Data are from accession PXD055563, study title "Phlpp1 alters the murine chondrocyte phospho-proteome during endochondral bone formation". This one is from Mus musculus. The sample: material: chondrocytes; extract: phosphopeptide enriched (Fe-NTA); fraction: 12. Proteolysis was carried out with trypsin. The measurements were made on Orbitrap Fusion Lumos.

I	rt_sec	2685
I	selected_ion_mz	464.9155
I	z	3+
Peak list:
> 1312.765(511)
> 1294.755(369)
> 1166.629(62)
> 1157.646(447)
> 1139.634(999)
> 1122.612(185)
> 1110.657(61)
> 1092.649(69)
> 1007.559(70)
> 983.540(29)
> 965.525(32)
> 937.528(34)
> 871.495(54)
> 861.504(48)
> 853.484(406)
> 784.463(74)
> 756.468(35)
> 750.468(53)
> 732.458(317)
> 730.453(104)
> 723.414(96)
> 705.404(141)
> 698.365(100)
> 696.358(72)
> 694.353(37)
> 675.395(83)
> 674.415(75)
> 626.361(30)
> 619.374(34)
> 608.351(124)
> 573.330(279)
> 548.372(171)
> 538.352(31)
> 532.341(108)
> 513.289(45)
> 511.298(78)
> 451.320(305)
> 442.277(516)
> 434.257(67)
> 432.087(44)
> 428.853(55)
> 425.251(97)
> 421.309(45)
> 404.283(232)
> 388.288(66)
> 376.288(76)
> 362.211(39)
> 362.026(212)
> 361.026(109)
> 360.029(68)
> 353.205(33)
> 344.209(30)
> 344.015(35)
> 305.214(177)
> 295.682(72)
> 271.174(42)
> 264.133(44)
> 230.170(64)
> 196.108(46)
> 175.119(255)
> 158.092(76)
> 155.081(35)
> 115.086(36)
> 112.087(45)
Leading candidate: (tmtpro)-ERPPS(ph)PGLR
Conf.: almost certain
Modifications: a TMTpro tag on the N-terminus and phosphorylation on S5
Formula: C51[13C]7H99N16[15N]2O19P
Calculated monoisotopic mass: 1391.7247 Da
Mass error: -0.0 ppm
Intensity explained: 32%
Bonds covered: 6 of 8
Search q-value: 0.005
Protein match: Pleckstrin homology-like domain family B member 1 (Phldb1, Q6PDH0)
Location: 321-329
Precursor neutral mass: 1391.725 Da
Specificity: one end was not made by the enzyme
Stretches of unproven order: P6-L8
Peak annotations: 112.087 (immonium R-NH3); 158.092 (y1-NH3); 175.119 (y1); 271.174 (y2-NH3); 295.682 (b2++); 305.214 (whole tag); 344.209 (b3++); 353.205 (y7-H3PO4++); 425.251 (y4-NH3); 434.257 (b1); 442.277 (y4); 511.298 (y5-H3PO4); 573.330 (b2-NH3); 608.351 (y6-H3PO4); 705.404 (y7-H3PO4); 756.468 (a4); 784.463 (b4); 853.484 (b5-H3PO4); 861.504 (y8-H3PO4); 1007.559 (b7-H3PO4)